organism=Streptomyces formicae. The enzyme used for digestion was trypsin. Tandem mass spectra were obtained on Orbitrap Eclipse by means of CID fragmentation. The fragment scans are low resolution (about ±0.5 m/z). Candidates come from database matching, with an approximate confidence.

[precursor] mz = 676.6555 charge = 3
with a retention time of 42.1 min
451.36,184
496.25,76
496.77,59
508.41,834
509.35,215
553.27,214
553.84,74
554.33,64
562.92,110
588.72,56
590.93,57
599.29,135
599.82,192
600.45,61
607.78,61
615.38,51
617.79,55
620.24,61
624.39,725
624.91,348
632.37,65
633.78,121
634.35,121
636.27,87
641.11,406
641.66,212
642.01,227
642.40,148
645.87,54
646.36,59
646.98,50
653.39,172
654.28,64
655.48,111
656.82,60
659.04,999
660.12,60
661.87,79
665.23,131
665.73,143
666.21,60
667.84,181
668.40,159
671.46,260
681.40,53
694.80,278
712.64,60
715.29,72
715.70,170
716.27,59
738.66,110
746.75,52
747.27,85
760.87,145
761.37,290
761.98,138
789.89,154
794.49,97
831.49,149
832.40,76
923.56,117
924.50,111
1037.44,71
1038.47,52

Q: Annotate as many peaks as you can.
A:
451.36: y1
496.25: y5^2
508.41: y2
509.35: y2 iso1
553.27: b4 or y6^2
599.29: b9^2
617.79: y7^2
624.91: y12^3
653.39: y3-H2O or a5
671.46: y3
681.40: b5
738.66: y9^2
760.87: b11^2
794.49: b6
831.49: y4
832.40: y4 iso1
923.56: b7
1037.44: b8
1038.47: b8 iso1

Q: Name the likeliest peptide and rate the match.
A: RHC[Carbamidomethyl]VQLENC[Carbamidomethyl]C[Carbamidomethyl]YGK[TMTpro]
P(correct): 99%
Other contenders: none in contention

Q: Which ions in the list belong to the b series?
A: b5, b6, b7, b8, b9 and b11.

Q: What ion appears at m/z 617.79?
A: The peak at m/z 617.79 is the ion y7^2, which here means the last 7 residues (ENCCYGK), charge 2+.